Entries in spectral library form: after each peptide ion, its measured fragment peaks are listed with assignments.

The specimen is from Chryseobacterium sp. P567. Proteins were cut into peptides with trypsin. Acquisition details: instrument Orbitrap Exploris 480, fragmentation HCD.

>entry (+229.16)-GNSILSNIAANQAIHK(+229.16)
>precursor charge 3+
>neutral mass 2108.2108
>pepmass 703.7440
        mz  Abundance annotation
================================
   110.071       1808     imm(H)
   132.077        387
   200.139        365
   202.077       2002
   230.170       3110 cleaved tag
   243.109       1059 internal NQ
   257.171       3789     y2(2+)
   287.179        377
   297.119        434
   301.179       1081
   313.712        659     y3(2+)
   314.146       1077 internal ANQ
   315.167        761 internal NSI
   349.232        410     y4(2+)
   357.721       2368
   368.156        348
   376.276       6454         y1
   385.183        560 internal AANQ
   392.232        865
   401.236       1166         b2
   404.748        488 y5-NH3(2+)
   449.253        984
   453.256        369
   458.259        716
   470.286        474     y6(2+)
   488.266       2152         b3
   492.291        396
   495.323        343     y2-H2O
   505.799        582     y7(2+)
   513.334       9999         y2
   514.800       1907
   541.319        384     y8(2+)
   541.817        481 y8(2+) 13C
   550.319        794
   573.356        834         a4
   601.350       6142         b4
   626.418       3801         y3
   671.884        380
   697.456       3410         y4
   698.070        551 parent-NH3(3+)
   698.394        428    y11(2+)
   706.889        576
   707.380        637
   714.434       4065         b5
   742.409        339
   742.905        359
   783.456       1543     b6-H2O
   801.466       2218         b6
   808.488        862     y5-NH3
   825.513        788         y5
   887.512        660         a7
   897.495        842     b7-H2O
   915.508       7685         b7
   922.531        357     y6-NH3
   939.556       1525         y6
   993.570        379     y7-NH3
  1000.599        422         a8
  1010.594       1357         y7
  1028.593       2073         b8
  1064.609        384     y8-NH3
  1081.631       1143         y8
  1099.629       1722         b9
  1170.668        818        b10
  1284.709        527        b11
Match confidence: confident, 99%

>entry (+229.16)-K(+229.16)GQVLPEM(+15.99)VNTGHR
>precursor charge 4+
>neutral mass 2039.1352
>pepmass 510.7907
        mz  Abundance annotation
================================
   110.071        642     imm(H)
   158.092        220     y1-NH3
   175.119       1538         y1
   195.087        151 internal GH
   199.107        471 internal PE-CO
   202.078        655
   219.116        204
   227.102        973 internal PE
   230.170        323 cleaved tag
   235.628        154     y4(2+)
   292.648        179     y5(2+)
   295.151        188     y2-NH3
   310.139        347
   312.177        292         y2
   328.892        202
   331.241        218
   352.172        152     y3-NH3
   356.127        275 internal PEM(+15.99)-H2O
   369.199       1134         y3
   372.760        468
   374.138       1169 internal PEM(+15.99)
   386.758       3315     b3(2+)
   422.294       2617
   435.795        381
   436.292       6240     b4(2+)
   449.623        181
   453.217        204     y4-NH3
   455.627        932
   470.247       1849         y4
   470.838        197
   478.836       1505
   487.966        194
   490.535        188
   490.787        222
   492.332        453
   492.834       9999     b5(2+)
   494.791        310 parent-CH4SO(4+)
   495.042        262 parent-CH4SO(4+) 13C
   528.748        182     y9(2+)
   541.360        379     b6(2+)
   566.278        381     y5-H2O
   567.263        941     y5-NH3
   584.289       3298         y5
   591.884        999
   595.258        481
   605.378        257
   605.881       6396     b7(2+)
   647.400        710
   666.332        399     y6-NH3
   679.399        943     b8(2+)
   683.358       1517         y6
   686.931        198
   693.341        204
   694.329        158
   743.403        147
   749.369        155
   766.394        502   y7-CH4SO
   772.508        172         b3
   828.533        165
   830.391        176         y7
   871.575        409         b4
   895.438        226   y8-CH4SO
   984.658        850         b5
   992.486        346   y9-CH4SO
Match confidence: confident, 99%